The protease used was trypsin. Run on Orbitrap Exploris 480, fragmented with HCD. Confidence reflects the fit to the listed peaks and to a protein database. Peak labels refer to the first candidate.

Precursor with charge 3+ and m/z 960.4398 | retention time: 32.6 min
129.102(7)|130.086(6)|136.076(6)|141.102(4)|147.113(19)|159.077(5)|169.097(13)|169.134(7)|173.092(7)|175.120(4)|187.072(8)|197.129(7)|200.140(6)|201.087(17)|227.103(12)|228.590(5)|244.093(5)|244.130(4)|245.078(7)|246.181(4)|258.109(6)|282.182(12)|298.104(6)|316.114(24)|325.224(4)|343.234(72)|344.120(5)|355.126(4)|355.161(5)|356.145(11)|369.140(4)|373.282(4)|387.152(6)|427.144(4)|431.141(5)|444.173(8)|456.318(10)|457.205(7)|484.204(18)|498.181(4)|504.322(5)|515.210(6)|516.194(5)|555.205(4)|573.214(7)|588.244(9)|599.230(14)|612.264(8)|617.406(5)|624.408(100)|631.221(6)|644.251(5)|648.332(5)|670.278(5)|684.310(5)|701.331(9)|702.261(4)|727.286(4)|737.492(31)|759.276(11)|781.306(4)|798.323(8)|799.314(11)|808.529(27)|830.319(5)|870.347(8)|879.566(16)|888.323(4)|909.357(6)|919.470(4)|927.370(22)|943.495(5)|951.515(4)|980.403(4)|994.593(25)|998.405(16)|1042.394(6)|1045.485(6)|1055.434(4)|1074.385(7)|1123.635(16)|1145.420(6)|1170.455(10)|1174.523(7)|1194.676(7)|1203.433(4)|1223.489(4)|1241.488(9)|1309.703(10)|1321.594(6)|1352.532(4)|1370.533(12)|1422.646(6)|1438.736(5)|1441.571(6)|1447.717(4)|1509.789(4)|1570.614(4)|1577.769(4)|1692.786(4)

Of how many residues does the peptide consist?
Peptide length = 29 residues.

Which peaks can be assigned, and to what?
ion	m/z
y1 +K	147.113
y2 +V	246.181
y3 +P	343.234
y4 +L	456.318
y6 +PA	624.408
y7 +L	737.492
y8 +A	808.529
y9 +A	879.566
y10 +D	994.593
y11 +E	1123.635
y12 +A	1194.676
y13 +D	1309.703
y14 +E	1438.736
y15 +A	1509.789
b4	355.161
b5 +E	484.204
b6 +Q	612.264
b7 +D	727.286
b8 +A	798.323
b9 +E	927.370
b10 +A	998.405
b11 +G	1055.434
b12 +D	1170.455
b13 +A	1241.488
b14 +E	1370.533
b15 +A	1441.571
b16 +E	1570.614
y1-H2O	129.102
y1-NH3	130.086
y3-H2O	325.224
b8-NH3	781.306
b9-H2O	909.357
b10-H2O	980.403
b13-H2O	1223.489
b14-H2O	1352.532
AP-CO internal	141.102
DA-CO internal	159.077
AP internal	169.097
PV-CO internal	169.134
AE-CO internal	173.092
DA internal	187.072
PV internal	197.129
AE internal	201.087
PE internal	227.103
QD internal	244.093
ED internal	245.078
EQ internal	258.109
ALP internal	282.182
DAE-H2O internal	298.104
DAE internal	316.114
PEE internal	356.145
EEQ-H2O internal	369.140
EEQ internal	387.152
DAED internal	431.141
EQDA internal	444.173
PEEQD internal	599.230

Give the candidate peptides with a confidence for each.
{"GAPEEQDAEAGDAEAEDAEDAALPALPVK": "almost certain"}

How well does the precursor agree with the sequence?
The deviation from the calculated m/z of 960.4404 is -0.6 ppm.

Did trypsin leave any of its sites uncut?
There are none.